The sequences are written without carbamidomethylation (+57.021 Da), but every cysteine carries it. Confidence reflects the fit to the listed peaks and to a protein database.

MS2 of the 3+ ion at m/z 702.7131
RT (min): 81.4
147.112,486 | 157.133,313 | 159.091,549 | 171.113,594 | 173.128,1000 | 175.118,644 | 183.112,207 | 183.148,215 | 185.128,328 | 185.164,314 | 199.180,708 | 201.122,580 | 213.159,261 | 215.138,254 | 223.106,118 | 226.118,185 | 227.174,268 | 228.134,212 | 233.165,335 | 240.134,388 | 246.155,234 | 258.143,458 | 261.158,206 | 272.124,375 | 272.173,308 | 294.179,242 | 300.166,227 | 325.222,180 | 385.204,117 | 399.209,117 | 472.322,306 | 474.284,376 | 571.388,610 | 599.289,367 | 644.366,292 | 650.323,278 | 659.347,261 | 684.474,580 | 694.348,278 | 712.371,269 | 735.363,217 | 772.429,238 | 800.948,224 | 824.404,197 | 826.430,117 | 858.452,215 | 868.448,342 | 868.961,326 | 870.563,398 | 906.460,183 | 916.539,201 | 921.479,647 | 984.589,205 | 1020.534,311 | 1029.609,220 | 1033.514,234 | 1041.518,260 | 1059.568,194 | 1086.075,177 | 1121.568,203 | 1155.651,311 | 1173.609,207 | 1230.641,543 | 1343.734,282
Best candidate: GLSISGTFLGNSTVIHEVFK
Estimated probability: 99%
Modifications: none
Calculated mass: 2105.1157 Da
Precursor mass error: +0.8 ppm
Backbone bonds with an ion: 11 of 19
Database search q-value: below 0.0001
Source protein: Tubulin beta chain (100113958, A0A7M7LMH5)
Protein positions: 360-379
Order not fixed by the main ion series: G1-L2, S5-F8, S12-V14, H16-V18
Annotation: 147.112 y1, 171.113 b2, 240.134 b3-H2O, 258.143 b3, 294.179 y2, 659.347 y5, 772.429 y6, 868.448 y16++, 1059.568 y9, 1173.609 y10, 1230.641 y11, 1343.734 y12

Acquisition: Biological source: Nasonia vitripennis. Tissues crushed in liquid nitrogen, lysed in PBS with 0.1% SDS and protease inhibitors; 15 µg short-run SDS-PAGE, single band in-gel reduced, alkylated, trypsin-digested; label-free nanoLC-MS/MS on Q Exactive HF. enzyme=trypsin. Data were collected on Q Exactive HF.